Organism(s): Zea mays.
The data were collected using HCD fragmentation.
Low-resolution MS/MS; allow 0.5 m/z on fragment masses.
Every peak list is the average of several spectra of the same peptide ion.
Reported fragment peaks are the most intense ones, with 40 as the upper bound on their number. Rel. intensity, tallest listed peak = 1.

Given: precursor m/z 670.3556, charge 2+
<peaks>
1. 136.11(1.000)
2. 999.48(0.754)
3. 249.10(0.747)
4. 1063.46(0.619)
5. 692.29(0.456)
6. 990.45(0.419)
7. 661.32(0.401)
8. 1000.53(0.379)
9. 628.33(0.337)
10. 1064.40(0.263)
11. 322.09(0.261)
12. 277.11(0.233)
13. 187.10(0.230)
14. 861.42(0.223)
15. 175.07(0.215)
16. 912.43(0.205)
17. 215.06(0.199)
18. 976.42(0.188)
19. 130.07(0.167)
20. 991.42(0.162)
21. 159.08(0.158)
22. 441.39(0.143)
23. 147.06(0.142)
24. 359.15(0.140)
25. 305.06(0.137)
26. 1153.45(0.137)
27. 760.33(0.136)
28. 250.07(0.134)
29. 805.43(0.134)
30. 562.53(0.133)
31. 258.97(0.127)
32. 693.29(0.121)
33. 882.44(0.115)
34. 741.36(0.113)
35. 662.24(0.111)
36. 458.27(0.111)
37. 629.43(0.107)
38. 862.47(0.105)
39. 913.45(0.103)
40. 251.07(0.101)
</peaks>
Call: LYSGNLSM[+15.9949]VALR - almost certain, 99%
PTMs: oxidation on M8
Monoisotopic mass: 1338.6966 Da
Explained intensity: 49%
Backbone bonds with an ion: 7 of 11
Order taken from the database: L1-Y2, G4-N5, S7-M8, A10-L11
Fragment matches:
<peaks>
1. 136.11(1.000) Imm-Y
2. 999.48(0.754) unknown
3. 249.10(0.747) a2+
4. 1063.46(0.619) y10+
5. 692.29(0.456) y6+
6. 990.45(0.419) unknown
7. 661.32(0.401) precursor-H2O++
8. 1000.53(0.379) unknown
9. 628.33(0.337) unknown
10. 1064.40(0.263) y10+ 13C
11. 322.09(0.261) unknown
12. 277.11(0.233) b2+
13. 187.10(0.230) unknown
14. 861.42(0.223) unknown
15. 175.07(0.215) y1+
16. 912.43(0.205) unknown
17. 215.06(0.199) unknown
18. 976.42(0.188) y9+
19. 130.07(0.167) unknown
20. 991.42(0.162) unknown
21. 159.08(0.158) unknown
22. 441.39(0.143) unknown
23. 147.06(0.142) unknown
24. 359.15(0.140) y3+
25. 305.06(0.137) unknown
26. 1153.45(0.137) unknown
27. 760.33(0.136) unknown
28. 250.07(0.134) unknown
29. 805.43(0.134) y7+
30. 562.53(0.133) unknown
31. 258.97(0.127) b2-H2O+
32. 693.29(0.121) y6+ 13C
33. 882.44(0.115) b8+
34. 741.36(0.113) unknown
35. 662.24(0.111) unknown
36. 458.27(0.111) y4+
37. 629.43(0.107) unknown
38. 862.47(0.105) unknown
39. 913.45(0.103) unknown
40. 251.07(0.101) unknown
</peaks>